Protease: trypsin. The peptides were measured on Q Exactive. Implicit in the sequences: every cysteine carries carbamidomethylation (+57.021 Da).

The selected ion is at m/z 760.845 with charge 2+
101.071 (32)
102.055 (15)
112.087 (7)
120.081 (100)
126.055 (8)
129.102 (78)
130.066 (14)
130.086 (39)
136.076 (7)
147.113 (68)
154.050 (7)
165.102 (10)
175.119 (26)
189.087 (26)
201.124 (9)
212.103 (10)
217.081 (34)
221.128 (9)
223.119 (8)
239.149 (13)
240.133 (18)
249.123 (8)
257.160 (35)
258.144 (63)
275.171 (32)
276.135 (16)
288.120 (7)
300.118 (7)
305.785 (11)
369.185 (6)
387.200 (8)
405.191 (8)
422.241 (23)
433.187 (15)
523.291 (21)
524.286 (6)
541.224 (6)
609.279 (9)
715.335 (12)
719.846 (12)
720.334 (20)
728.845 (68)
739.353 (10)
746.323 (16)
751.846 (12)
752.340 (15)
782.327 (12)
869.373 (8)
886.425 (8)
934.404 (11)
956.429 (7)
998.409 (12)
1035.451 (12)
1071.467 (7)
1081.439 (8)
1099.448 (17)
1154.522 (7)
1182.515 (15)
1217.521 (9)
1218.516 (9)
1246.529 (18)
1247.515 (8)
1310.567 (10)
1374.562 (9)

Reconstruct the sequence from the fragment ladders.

Neutral precursor mass: 1519.675 Da, from m/z 760.845 at charge 2+.

y ions: C-terminus first, starting mass water plus a proton (19.018):
y1 147.113: +128.095 = K
y2 275.171: +128.058 = Q
y3 422.241: +147.070 = F
y4 523.291: +101.050 = T
y6 739.353: +216.062 = a gap that could be D + T, or E + S
y7 886.425: +147.072 = F
Mass difference, last y ion to MH+: 634.26 = a stretch that the mass alone does not identify

b series, read from the N-terminus, starting from a proton (1.007):
b 433.187: +432.180 = a stretch that the mass alone does not identify
b 782.327: +349.140 = a gap that could be W + Y
b 869.373: +87.046 = S
b 998.409: +129.036 = E
b 1099.448: +101.039 = T
b 1246.529: +147.081 = F
Delta (MH+ - H2O - last b): 256.14 = a gap that could be K + Q

Given the precursor mass, the b ion at 433.187 and the y ion at 886.425 break bonds that are 202.08 apart: a gap that could be A + M, or D + S, or T + T

Result: (432.180 Da)(202.08 Da)FSETFQK, incomplete where a mass is shown.

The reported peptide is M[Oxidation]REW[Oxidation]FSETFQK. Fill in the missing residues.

432.180: M[Oxidation]RE, 432.179 by calculation
202.08: W[Oxidation], 202.074 by calculation
Total: 1519.677 Da calculated, 1519.675 Da from the precursor.

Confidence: very likely, 90%
Fragment annotation: 147.113 -> y1, 275.171 -> y2, 422.241 -> y3, 523.291 -> y4, 739.353 -> y6, 886.425 -> y7, 609.279 -> y9^2, 433.187 -> b3, 782.327 -> b5, 869.373 -> b6, 998.409 -> b7, 1099.448 -> b8, 1246.529 -> b9, 1374.562 -> b10, 129.102 -> y1-18, 130.086 -> y1-17, 257.160 -> y2-18, 258.144 -> y2-17, 1071.467 -> y8-17, 369.185 -> b3-64, 934.404 -> b7-64, 1035.451 -> b8-64, 1081.439 -> b8-18, 541.224 -> b8-18^2, 1182.515 -> b9-64, 405.191 -> a3, 728.845 -> prec-64^2, 751.846 -> prec-18^2, 752.340 -> prec-17^2, 189.087 -> internal SE-28, 217.081 -> internal SE, 221.128 -> internal TF-28, 249.123 -> internal TF, 276.135 -> internal FQ, 101.071 -> Imm-Q, 102.055 -> Imm-E, 112.087 -> Imm-R-17, 120.081 -> Imm-F